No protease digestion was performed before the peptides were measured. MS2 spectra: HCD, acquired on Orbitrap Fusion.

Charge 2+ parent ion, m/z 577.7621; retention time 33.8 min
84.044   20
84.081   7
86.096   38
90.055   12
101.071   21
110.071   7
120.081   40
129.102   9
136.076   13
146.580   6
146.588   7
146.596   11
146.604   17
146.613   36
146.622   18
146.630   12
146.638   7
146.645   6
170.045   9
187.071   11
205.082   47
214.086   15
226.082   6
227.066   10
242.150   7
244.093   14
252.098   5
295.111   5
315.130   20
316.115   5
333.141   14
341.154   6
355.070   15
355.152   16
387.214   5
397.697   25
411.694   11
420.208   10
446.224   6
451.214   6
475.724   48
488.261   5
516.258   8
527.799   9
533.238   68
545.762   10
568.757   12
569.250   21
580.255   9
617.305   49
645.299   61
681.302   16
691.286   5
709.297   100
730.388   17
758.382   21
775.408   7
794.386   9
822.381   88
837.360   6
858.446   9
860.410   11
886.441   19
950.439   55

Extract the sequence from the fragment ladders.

The precursor, m/z 577.7621 with charge state 2+, has neutral mass 1153.510 Da.

y series, read from the C-terminus, beginning at water plus a proton (19.018):
y1 90.055: +71.037 = A
y2 205.082: +115.027 = D
y3 333.141: +128.059 = Q
y4 446.224: +113.083 = L/I
y? 860.410: +414.186 = a gap (residues unknown)
Beyond the last y ion, up to the whole peptide (MH+): 294.11 = a gap that fits F + M(+15.99), or M + Y (order open)

In the b series, reading runs from the N-terminus and begins at a proton (1.007):
b2 295.111: +294.104 = a gap that fits F + M(+15.99), or M + Y (order open)
b3 451.214: +156.103 = R
b4 580.255: +129.041 = E
b5 709.297: +129.042 = E
b6 822.381: +113.084 = L/I
b7 950.439: +128.058 = Q
Whole peptide (MH+, less water) minus the last b ion: 186.07 = a gap that fits W, or A + D, or E + G (order open)

What the steps support is [294.104 Da]REELQDA; they leave the rest open. L stands for leucine or isoleucine, which have the same mass.

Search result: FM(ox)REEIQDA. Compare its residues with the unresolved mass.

294.104 = FM(ox) (calculated 294.104)
Peptide mass: 1153.507 Da (calculated).

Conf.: near certain
Marked peaks:
- 90.055: y1
- 205.082: y2
- 333.141: y3
- 446.224: y4
- 860.410: y7
- 295.111: b2
- 451.214: b3
- 580.255: b4
- 709.297: b5
- 355.152: b5^2+
- 822.381: b6
- 411.694: b6^2+
- 950.439: b7
- 475.724: b7^2+
- 533.238: b8^2+
- 187.071: y2-H2O
- 315.130: y3-H2O
- 316.115: y3-NH3
- 387.214: b3-CH4SO
- 516.258: b4-CH4SO
- 645.299: b5-CH4SO
- 691.286: b5-H2O
- 758.382: b6-CH4SO
- 886.441: b7-CH4SO
- 681.302: a5
- 794.386: a6
- 545.762: parent-CH4SO^2+
- 568.757: parent-H2O^2+
- 569.250: parent-NH3^2+
- 242.150: int(IQ)
- 244.093: int(QD)
- 84.044: Imm-E-H2O
- 86.096: Imm-L/I
- 101.071: Imm-Q
- 120.081: Imm-F